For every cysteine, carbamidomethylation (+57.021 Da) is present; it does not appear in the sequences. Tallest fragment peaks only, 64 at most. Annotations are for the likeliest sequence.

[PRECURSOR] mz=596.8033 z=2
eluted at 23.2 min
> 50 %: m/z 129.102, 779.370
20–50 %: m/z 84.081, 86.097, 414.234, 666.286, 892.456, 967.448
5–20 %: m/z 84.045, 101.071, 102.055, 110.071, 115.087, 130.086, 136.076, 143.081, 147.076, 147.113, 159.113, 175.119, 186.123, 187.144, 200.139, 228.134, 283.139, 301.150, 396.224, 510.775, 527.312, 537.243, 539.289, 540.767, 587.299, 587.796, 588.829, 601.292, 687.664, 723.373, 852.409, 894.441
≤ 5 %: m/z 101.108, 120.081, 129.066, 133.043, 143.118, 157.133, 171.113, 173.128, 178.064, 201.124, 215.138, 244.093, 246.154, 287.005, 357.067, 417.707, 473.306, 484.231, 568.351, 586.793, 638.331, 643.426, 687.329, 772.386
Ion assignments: 175.119 is y1 +R, 537.243 is y4 +TCT, 666.286 is y5 +E, 779.370 is y6 +L, 892.456 is y7 +L, 510.775 is y8²⁺ +K, 539.289 is y9²⁺ +G, 301.150 is b3 +DGK, 414.234 is b4 +L, 527.312 is b5 +L, 283.139 is b3-H2O, 396.224 is b4-H2O, 587.796 is p-H2O²⁺, 84.045 is Imm-E-H2O, 84.081 is Imm-K-NH3, 86.097 is Imm-L/I, 101.108 is Imm-K, 102.055 is Imm-E, 133.043 is Imm-C(cam)
Leading candidate: DGKLLETCTR
Assignment confidence: near certain, 99%
Modifications: only the fixed ones
Molecular formula: C48H85N15O18S
Precursor mass error: +0.2 ppm
Explained intensity: 47%
Residues whose order the peaks leave open: T7-T9

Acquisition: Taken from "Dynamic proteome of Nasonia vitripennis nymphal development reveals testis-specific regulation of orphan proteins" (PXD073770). Material from Nasonia vitripennis was analysed. Digest: trypsin. Analysis was carried out on Q Exactive HF.